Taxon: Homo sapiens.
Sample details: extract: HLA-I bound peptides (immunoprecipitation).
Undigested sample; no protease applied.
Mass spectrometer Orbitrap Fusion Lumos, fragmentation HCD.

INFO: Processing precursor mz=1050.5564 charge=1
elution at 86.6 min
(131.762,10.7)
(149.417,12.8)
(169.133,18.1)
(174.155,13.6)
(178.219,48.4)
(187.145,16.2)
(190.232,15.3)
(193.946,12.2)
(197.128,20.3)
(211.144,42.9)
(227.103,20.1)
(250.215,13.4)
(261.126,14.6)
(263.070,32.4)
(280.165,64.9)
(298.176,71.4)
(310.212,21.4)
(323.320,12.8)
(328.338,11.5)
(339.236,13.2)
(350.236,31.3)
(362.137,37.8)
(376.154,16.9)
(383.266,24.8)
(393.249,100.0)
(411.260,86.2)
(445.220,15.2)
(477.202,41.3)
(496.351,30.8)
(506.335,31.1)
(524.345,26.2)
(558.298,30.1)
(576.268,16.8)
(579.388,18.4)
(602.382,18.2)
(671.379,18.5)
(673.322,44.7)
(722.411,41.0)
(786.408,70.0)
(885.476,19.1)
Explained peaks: b2 211.14, int. PVT-H2O 280.17, int. PVT 298.18, b3 310.21, int. M(+15.99)DV 362.14, int. IM(+15.99)D 376.15, a4 383.27, b4-H2O 393.25, b4 411.26, int. TIM(+15.99)D 477.20, a5 496.35, b5-H2O 506.34, b5 524.35, int. PVTIM(+15.99) 558.30, b6 671.38, int. PVTIM(+15.99)D 673.32, b7-CH4SO 722.41, b7 786.41, b8 885.48
Putative peptide: IPVTIM(+15.99)DVF (0.99)
Modified residues: oxidation on M6 | Molecular formula: C49H79N9O14S | Mass error: +2.3 ppm | Backbone bonds with an ion: 7 of 8 | Observed mass: 1049.549 Da | Residues the ladder does not order: I1-P2